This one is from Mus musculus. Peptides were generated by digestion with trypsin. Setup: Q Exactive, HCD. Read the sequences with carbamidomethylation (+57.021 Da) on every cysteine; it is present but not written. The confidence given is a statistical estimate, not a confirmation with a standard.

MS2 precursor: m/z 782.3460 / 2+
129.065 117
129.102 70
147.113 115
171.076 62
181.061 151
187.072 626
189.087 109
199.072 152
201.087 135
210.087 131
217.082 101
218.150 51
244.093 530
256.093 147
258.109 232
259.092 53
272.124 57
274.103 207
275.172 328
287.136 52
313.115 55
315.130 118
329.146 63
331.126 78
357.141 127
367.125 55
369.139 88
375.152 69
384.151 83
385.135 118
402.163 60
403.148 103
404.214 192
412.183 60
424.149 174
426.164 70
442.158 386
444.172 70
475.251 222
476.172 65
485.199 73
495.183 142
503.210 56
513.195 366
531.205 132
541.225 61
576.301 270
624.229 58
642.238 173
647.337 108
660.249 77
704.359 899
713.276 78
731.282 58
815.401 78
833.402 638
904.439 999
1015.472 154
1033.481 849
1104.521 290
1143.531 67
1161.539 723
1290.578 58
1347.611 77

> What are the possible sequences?
ESGEGAEAEGATAEGAK
Match confidence: confident, 99%

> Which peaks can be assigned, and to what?
147.113 y1
218.150 y2
275.172 y3
404.214 y4
475.251 y5
576.301 y6
647.337 y7
704.359 y8
833.402 y9
904.439 y10
1033.481 y11
1104.521 y12
1161.539 y13
1290.578 y14
1347.611 y15
217.082 b2
274.103 b3
403.148 b4
531.205 b6
660.249 b7
731.282 b8
129.102 y1-H2O
1015.472 y11-H2O
1143.531 y13-H2O
199.072 b2-H2O
256.093 b3-H2O
385.135 b4-H2O
442.158 b5-H2O
513.195 b6-H2O
642.238 b7-H2O
713.276 b8-H2O
189.087 a2
375.152 a4
503.210 a6
129.065 internal-GA
187.072 internal-GE
201.087 internal-AE
244.093 internal-GEG
258.109 internal-EGA
272.124 internal-AEA
315.130 internal-GEGA
329.146 internal-GAEA
331.126 internal-SGEG